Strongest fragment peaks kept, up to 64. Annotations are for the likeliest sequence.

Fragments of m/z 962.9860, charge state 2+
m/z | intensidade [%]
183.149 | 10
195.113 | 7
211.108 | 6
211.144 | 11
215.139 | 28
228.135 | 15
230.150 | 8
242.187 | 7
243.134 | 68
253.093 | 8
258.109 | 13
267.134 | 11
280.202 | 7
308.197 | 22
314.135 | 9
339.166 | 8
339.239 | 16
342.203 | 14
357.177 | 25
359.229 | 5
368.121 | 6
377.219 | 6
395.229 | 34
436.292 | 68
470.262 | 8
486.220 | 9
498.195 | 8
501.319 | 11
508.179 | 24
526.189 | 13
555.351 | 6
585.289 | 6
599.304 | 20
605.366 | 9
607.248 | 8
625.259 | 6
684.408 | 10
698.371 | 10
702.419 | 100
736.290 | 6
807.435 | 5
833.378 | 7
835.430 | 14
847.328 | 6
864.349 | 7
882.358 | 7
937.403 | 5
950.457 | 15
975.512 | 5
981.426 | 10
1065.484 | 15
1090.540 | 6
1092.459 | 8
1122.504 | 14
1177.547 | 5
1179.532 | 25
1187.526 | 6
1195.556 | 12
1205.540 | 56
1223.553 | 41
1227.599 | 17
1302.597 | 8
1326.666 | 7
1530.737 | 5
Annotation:
| m/z | ion |
|---|---|
| 183.149 | internal PI-28 |
| 195.113 | internal PP |
| 211.144 | internal PI |
| 215.139 | a2 |
| 228.135 | internal VQ |
| 230.150 | internal KT |
| 242.187 | internal IK |
| 243.134 | b2 |
| 253.093 | internal HD |
| 258.109 | internal QE |
| 267.134 | y2 |
| 308.197 | internal PPI |
| 339.166 | internal EVQ-18 |
| 339.239 | internal PIK |
| 342.203 | b3 |
| 357.177 | internal EVQ |
| 368.121 | internal HDD |
| 377.219 | y3-18 |
| 395.229 | y3 |
| 436.292 | internal PPIK |
| 470.262 | b4 |
| 486.220 | internal EVQE |
| 599.304 | b5 |
| 605.366 | y5 |
| 684.408 | y6-18 |
| 698.371 | b6 |
| 702.419 | y6 |
| 807.435 | a7 |
| 835.430 | b7 |
| 950.457 | b8 |
| 975.512 | y9 |
| 1065.484 | b9 |
| 1090.540 | y10 |
| 1122.504 | b10 |
| 1195.556 | a11 |
| 1205.540 | b11-18 |
| 1223.553 | b11 |
| 1227.599 | y11 |
| 1302.597 | b12-18 |
| 1326.666 | y12 |
| 1530.737 | b14 |
Proposed peptide: IEVQEVHDDGTPPIKTF, confident
Mods: none
Formula: C86H133N21O29
Theoretical neutral mass: 1923.9578 Da
Error: -0.2 ppm
Bond coverage: 13 of 16
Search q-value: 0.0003
Protein: 26S proteasome non-ATPase regulatory subunit 7 (rpn-8, O61792)
Location: 172-188
Species: Caenorhabditis elegans

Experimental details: The sample was prepared from Caenorhabditis elegans. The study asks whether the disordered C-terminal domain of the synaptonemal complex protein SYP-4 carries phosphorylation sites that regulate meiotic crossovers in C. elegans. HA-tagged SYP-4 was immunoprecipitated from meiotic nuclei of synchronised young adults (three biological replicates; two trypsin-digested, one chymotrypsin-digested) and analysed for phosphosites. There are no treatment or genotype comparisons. Protein cleavage by chymotrypsin.